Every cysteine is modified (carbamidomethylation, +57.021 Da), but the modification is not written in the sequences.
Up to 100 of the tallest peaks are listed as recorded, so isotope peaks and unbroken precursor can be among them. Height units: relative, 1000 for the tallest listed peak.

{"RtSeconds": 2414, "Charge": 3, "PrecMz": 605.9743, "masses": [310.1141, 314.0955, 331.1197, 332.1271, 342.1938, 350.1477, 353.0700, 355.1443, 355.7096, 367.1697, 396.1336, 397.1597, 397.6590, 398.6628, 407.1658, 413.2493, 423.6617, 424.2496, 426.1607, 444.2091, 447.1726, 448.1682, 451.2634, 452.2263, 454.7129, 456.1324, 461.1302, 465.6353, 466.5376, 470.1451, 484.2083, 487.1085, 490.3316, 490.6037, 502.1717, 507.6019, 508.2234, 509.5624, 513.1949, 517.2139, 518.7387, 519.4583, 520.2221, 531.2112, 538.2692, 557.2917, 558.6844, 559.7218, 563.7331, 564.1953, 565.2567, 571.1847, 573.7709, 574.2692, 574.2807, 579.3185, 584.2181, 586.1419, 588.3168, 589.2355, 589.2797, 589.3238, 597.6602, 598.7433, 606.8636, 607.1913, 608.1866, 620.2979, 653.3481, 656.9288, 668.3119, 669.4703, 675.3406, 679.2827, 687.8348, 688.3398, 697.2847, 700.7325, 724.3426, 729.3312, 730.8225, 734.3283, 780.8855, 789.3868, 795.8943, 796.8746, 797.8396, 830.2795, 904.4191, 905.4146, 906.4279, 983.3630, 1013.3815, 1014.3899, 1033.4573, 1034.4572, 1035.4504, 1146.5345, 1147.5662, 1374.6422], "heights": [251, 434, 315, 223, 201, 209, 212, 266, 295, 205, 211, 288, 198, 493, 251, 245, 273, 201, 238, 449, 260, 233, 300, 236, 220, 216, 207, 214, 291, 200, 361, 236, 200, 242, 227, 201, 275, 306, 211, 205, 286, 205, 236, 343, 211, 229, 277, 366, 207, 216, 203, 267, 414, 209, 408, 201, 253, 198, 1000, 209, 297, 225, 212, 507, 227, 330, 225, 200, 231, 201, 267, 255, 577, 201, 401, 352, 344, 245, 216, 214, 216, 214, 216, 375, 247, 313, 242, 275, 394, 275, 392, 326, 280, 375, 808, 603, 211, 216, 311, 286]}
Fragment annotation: 451.2634 = y3 | 588.3168 = y4 | 675.3406 = y5 | 789.3868 = y6 | 904.4191 = y7 | 1033.4573 = y8 | 1146.5345 = y9 | 573.7709 = y9++ | 1374.6422 = y11 | 687.8348 = y11++ | 557.2917 = b5 | 444.2091 = y7-NH3++ | 508.2234 = y8-H2O++ | 565.2567 = y9-NH3++ | 424.2496 = b4-H2O | 653.3481 = b6-NH3 | 331.1197 = internal SQD | 574.2692 = y9++ isotope | 589.3238 = y4 isotope | 688.3398 = y11++ isotope | 905.4146 = y7 isotope | 1034.4572 = y8 isotope
Suggested sequence: ILSQDLLEDNSHLYR
Certainty: 99%
Other candidates: none in contention
PTMs: none; Molecular formula: C79H126N22O27; Intensity explained: 29%; Bonds covered: 9 of 14; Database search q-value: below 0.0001; Specificity: one end was not made by the enzyme; Residues the ladder does not order: I1-Q4, L13-R15

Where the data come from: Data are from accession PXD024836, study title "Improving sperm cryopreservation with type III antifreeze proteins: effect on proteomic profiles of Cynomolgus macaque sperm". Sample details: organism: Macaca fascicularis; material: sperm. The digestion used trypsin. The mass spectrometer was timsTOF Pro.